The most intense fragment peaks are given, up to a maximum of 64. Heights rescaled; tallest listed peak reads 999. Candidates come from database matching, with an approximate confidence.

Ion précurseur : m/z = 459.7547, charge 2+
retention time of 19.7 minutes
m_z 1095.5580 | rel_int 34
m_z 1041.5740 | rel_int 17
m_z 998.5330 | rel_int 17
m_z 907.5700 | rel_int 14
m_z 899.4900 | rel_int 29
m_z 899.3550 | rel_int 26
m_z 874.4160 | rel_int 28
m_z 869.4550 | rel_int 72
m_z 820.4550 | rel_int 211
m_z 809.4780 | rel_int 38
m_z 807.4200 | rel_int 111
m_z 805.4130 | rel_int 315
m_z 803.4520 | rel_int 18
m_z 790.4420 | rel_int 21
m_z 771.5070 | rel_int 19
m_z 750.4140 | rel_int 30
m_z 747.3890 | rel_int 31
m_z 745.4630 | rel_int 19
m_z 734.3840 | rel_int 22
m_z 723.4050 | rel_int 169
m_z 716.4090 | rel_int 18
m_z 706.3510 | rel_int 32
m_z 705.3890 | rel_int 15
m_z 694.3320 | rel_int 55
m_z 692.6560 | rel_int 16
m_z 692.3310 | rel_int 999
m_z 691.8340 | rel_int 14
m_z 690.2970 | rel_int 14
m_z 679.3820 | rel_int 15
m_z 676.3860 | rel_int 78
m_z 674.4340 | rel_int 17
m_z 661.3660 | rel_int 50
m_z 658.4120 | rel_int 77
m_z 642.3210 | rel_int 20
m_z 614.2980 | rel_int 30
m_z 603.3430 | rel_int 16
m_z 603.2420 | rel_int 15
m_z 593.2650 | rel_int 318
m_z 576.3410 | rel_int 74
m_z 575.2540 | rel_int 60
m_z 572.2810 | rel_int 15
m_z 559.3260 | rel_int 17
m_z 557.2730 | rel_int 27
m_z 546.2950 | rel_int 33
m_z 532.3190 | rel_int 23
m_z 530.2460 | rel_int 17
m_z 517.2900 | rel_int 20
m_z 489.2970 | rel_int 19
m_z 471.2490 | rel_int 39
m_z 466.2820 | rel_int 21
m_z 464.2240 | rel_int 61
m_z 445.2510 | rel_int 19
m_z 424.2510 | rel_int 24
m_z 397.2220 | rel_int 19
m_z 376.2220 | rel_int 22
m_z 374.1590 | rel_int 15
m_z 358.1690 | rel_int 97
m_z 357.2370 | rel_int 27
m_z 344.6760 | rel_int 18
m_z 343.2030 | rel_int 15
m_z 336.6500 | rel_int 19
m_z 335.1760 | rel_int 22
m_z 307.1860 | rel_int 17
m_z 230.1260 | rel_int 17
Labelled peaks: 335.1760 y3; 464.2240 y4; 593.2650 y5; 692.3310 y6; 805.4130 y7; 575.2540 y5-H2O; 471.2490 internal-LVEE
Ranking:
1. LLVEEMGK	0.99
Modifications: none; Molecular formula: C40H71N9O13S; Mass error: +6.1 ppm; Explained intensity: 48%; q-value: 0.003; Residues the ladder does not order: M6-K8

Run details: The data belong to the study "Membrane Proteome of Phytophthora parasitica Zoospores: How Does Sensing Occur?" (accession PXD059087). Species of origin: Phytophthora nicotianae. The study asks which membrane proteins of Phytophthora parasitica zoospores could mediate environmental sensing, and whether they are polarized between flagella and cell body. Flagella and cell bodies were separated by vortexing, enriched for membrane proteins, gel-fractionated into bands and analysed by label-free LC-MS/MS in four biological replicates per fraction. The sample: material: zoospore flagella membrane fraction; time: zoospore stage; medium: V8 liquid medium, then 2% water agar for 7 days, zoospores released in water; extract: membrane-enriched (Mem-PER), SDS-PAGE gel band in-gel tryptic digest. Enzyme: trypsin. The instrument used was timsTOF Pro.